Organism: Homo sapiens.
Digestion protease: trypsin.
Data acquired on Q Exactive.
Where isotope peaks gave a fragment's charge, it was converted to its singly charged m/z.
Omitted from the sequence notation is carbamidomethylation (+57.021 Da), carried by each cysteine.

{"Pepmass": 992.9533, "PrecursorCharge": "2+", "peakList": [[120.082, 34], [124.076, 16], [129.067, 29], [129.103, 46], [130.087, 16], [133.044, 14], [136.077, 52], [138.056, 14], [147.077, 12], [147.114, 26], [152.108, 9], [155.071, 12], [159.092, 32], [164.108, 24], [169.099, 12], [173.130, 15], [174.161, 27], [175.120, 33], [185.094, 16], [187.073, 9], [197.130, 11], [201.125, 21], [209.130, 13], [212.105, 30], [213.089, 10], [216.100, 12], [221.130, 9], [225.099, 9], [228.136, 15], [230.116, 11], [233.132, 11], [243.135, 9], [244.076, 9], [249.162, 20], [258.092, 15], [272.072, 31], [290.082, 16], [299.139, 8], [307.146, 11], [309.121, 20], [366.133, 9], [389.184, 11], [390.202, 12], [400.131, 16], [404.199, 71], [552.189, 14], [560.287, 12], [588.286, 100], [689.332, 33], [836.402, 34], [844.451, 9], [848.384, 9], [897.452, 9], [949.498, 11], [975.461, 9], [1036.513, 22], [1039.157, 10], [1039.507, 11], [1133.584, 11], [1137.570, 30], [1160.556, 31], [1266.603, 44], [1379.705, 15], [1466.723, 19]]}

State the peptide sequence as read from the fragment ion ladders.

Given a precursor m/z of 992.9533 and a charge of 2+, the neutral mass equals 1983.892 Da.

The y series is read from the C-terminus and starts from water plus a proton (19.018):
y1 147.114: +128.096 = K
y2 307.146: +160.032 = C(+57.02)
y3 404.199: +97.053 = P
y5 588.286: +184.087 = a gap that may be P + S (this step gives no order)
y6 689.332: +101.046 = T
y7 836.402: +147.070 = F
y8 949.498: +113.096 = L/I
y9 1036.513: +87.015 = S
y10 1137.570: +101.057 = T
y11 1266.603: +129.033 = E
y12 1379.705: +113.102 = L/I
y13 1466.723: +87.018 = S
MH+ exceeds the last y ion by 518.18, corresponding to residues left unassigned

The steps fix <gap 518.18>SLETSLFT<gap 184.087>PCK, where a mass stands for residues that they leave open. L = Leu or Ile.

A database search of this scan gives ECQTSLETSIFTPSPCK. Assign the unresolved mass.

EC(cam)QT weighs 518.179, for the gap of 518.18.
PS weighs 184.085, for the gap of 184.087.
Whole peptide: calculated 1983.892 Da, measured 1983.892.

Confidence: 99%
Annotated peaks: 588.286 is y5, 404.199 is y3, 129.103 is y1-H2O, 1266.603 is y11, 120.082 is imm F, 836.402 is y7, 689.332 is y6, 272.072 is b2-H2O, 212.105 is internal QT-H2O, 1137.570 is y10, 147.114 is y1, 1036.513 is y9, 201.125 is internal SL, 1466.723 is y13, 185.094 is internal PS, 400.131 is b3-H2O, 130.087 is y1-NH3, 290.082 is b2, 1379.705 is y12, 173.130 is internal SL-CO, 258.092 is internal PC, 133.044 is imm C(cam), 560.287 is y10-H2O^2, 230.116 is internal QT, 949.498 is y8, 307.146 is y2, 243.135 is internal LE